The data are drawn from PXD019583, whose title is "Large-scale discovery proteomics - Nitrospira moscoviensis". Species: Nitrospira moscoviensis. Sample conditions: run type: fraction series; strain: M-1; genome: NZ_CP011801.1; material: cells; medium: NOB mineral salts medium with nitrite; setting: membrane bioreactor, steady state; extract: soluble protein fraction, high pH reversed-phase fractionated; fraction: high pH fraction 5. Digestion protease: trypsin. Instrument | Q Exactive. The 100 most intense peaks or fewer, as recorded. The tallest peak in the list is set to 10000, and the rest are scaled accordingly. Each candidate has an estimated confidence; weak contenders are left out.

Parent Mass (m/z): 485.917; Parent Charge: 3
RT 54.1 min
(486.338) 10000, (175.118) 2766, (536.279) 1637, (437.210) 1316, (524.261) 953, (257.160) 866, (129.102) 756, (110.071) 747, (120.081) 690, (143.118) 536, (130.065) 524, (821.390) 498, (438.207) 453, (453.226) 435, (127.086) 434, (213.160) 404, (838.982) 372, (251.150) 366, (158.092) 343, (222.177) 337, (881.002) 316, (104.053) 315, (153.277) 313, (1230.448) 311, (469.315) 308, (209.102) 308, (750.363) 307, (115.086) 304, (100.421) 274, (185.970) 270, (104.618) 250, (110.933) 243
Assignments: 104.05 M immonium; 110.07 H immonium; 120.08 F immonium; 158.09 y1-NH3; 175.12 y1; 209.10 internal-HA; 251.15 internal-LH; 437.21 y3; 453.23 b4; 524.26 b5; 536.28 y4; 750.36 b7; 821.39 b8
Leading candidate: AMLHAPEAVVFDR
Confidence: confident
Modifications: none
Molecular formula: C65H102N18O18S
Calculated monoisotopic mass: 1454.7340 Da
Cleavages seen: 7 of 12
Protein: Teneurin NHL domain-containing protein (NITMOv2_3618, A0A0K2GGC8)
Protein positions: 305-317
Observed mass: 1454.729 Da
Order not shown by the fragments: A1-H4, P6-E7, F11-D12